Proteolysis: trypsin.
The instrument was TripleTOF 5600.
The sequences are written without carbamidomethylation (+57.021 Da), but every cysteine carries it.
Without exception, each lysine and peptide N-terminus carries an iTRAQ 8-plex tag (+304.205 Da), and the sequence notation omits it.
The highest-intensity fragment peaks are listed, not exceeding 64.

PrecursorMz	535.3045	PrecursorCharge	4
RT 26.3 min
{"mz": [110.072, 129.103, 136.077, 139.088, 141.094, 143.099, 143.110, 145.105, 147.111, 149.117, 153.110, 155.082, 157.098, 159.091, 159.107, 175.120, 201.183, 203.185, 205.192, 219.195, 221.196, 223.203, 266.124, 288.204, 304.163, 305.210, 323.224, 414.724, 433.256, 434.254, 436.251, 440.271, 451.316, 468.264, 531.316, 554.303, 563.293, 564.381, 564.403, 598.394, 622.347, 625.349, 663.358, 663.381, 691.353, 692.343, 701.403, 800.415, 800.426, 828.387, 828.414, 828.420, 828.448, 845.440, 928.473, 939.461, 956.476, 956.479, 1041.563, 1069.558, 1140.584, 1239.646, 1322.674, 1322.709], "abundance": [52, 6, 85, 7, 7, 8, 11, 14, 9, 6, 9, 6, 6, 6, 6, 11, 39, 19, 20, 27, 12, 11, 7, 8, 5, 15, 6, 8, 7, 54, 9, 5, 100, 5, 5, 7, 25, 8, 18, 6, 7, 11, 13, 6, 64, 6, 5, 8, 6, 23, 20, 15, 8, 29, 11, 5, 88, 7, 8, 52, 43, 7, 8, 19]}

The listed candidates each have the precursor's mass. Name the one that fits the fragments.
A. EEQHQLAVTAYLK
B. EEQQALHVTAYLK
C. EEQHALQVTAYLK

Choice A (EEQHQLAVTAYLK). Matched b and y ions stand at 10 for A, 7 for B and 8 for C.

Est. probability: 0.99
Identified fragments:
  451.316 y_1
  564.403 y_2
  434.254 b_1
  563.293 b_2
  691.353 b_3
  828.414 b_4
  956.476 b_5
  1069.558 b_6
  1140.584 b_7
  1239.646 b_8
  939.461 b_5-NH3
  1322.709 b_9-H2O
  663.358 a_3
  800.415 a_4
  928.473 a_5
  1041.563 a_6
  266.124 internal-QH
  110.072 imm. H
  136.077 imm. Y
  305.210 cleaved tag